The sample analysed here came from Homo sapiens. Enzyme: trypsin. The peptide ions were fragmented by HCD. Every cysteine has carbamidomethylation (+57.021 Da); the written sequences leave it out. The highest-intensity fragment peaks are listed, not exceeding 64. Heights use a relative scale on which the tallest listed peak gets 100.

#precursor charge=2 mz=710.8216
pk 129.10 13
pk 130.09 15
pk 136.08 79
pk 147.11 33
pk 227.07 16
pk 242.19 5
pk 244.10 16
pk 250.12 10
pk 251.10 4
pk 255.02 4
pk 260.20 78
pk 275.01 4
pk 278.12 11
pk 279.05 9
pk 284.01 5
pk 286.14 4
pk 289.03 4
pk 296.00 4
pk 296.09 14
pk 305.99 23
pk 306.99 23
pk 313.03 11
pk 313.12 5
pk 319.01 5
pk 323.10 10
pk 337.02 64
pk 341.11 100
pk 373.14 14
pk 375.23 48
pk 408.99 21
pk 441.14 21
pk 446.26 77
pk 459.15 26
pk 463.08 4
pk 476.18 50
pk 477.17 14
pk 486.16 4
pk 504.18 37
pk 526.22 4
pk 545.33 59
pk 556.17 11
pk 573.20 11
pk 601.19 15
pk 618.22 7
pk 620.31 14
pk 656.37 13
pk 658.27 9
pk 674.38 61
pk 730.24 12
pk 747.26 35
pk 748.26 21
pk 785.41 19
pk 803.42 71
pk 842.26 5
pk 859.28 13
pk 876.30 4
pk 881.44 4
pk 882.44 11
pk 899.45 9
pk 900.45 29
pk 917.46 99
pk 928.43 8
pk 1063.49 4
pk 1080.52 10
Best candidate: (pyro)-QDNYNEEVADLK
Certainty: 99%
Modified residues: cyclisation to pyroglutamate on the N-terminus; Formula: C60H89N15O25; Theoretical neutral mass: 1419.6154 Da; Mass error: +9.3 ppm; Cleavages seen: 10 of 11; Measured neutral mass: 1419.629 Da; Residues whose order the peaks leave open: Q1-D2
Interpreted peaks: y1 +K 147.11, y2 +L 260.20, y3 +D 375.23, y4 +A 446.26, y5 +V 545.33, y6 +E 674.38, y7 +E 803.42, y8 +N 917.46, y9 +Y 1080.52, b2 +(pyro)-QD 227.07, b3 +N 341.11, b4 +Y 504.18, b5 +N 618.22, b6 +E 747.26, b7 +E 876.30, y1-18 129.10, y1-17 130.09, y2-18 242.19, y6-18 656.37, y7-18 785.41, y8-18 899.45, y9-17 1063.49, b3-18 323.10, b4-18 486.16, b5-17 601.19, b6-17 730.24, b7-17 859.28, a3 313.12, a4 476.18, internal NE 244.10, internal NY-28 250.12, internal NY 278.12, internal VAD 286.14, internal NEE 373.14, immonium Y 136.08